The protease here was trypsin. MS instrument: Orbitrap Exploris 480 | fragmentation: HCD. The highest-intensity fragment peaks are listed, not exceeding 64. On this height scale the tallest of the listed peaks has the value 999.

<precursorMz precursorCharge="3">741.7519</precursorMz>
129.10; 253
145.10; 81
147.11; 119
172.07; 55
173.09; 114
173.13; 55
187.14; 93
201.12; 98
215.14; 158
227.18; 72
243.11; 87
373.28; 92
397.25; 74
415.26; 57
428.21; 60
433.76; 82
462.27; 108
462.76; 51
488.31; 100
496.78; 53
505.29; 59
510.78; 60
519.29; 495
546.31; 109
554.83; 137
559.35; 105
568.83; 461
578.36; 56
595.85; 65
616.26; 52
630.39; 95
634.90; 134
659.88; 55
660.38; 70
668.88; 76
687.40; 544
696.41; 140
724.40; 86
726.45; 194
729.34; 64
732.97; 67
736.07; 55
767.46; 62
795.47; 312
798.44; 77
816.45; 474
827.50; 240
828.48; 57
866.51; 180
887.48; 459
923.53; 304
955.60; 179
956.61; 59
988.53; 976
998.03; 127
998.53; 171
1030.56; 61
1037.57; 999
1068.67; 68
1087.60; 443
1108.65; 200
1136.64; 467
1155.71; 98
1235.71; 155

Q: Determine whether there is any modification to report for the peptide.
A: No, nothing to report.

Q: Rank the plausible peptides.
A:
* LTDRPIVAGNVVTAEGAADLIK (0.99)

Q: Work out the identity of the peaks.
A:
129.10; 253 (y1-H2O)
145.10; 81 (int(TA-CO))
147.11; 119 (y1)
172.07; 55 (int(GN))
173.09; 114 (int(TA))
173.13; 55 (int(VT-CO))
187.14; 93 (y3^2)
201.12; 98 (int(VT))
215.14; 158 (b2)
227.18; 72 (int(LI))
243.11; 87 (int(AGN))
373.28; 92 (y3)
397.25; 74 (unknown)
415.26; 57 (unknown)
428.21; 60 (unknown)
433.76; 82 (b8^2)
462.27; 108 (b9^2)
462.76; 51 (unknown)
488.31; 100 (y4)
496.78; 53 (unknown)
505.29; 59 (unknown)
510.78; 60 (b10-NH3^2)
519.29; 495 (b10^2)
546.31; 109 (unknown)
554.83; 137 (unknown)
559.35; 105 (y5)
568.83; 461 (b11^2)
578.36; 56 (unknown)
595.85; 65 (unknown)
616.26; 52 (unknown)
630.39; 95 (y6)
634.90; 134 (unknown)
659.88; 55 (b13-H2O^2)
660.38; 70 (b13-NH3^2)
668.88; 76 (b13^2)
687.40; 544 (y7)
696.41; 140 (b6)
724.40; 86 (unknown)
726.45; 194 (unknown)
729.34; 64 (unknown)
732.97; 67 (unknown)
736.07; 55 (precursor-NH3^3)
767.46; 62 (unknown)
795.47; 312 (b7)
798.44; 77 (y8-H2O)
816.45; 474 (y8)
827.50; 240 (unknown)
828.48; 57 (unknown)
866.51; 180 (b8)
887.48; 459 (y9)
923.53; 304 (b9)
955.60; 179 (unknown)
956.61; 59 (unknown)
988.53; 976 (y10)
998.03; 127 (unknown)
998.53; 171 (unknown)
1030.56; 61 (b21-NH3^2)
1037.57; 999 (b10)
1068.67; 68 (unknown)
1087.60; 443 (y11)
1108.65; 200 (a11)
1136.64; 467 (b11)
1155.71; 98 (unknown)
1235.71; 155 (b12)
Probably co-isolated: TLLSLKTPEVIIR (2+), giving 415.26 (b4) | 726.45 (y6) | 827.50 (y7) | 955.60 (y8) | 1068.67 (y9) | 1155.71 (y10)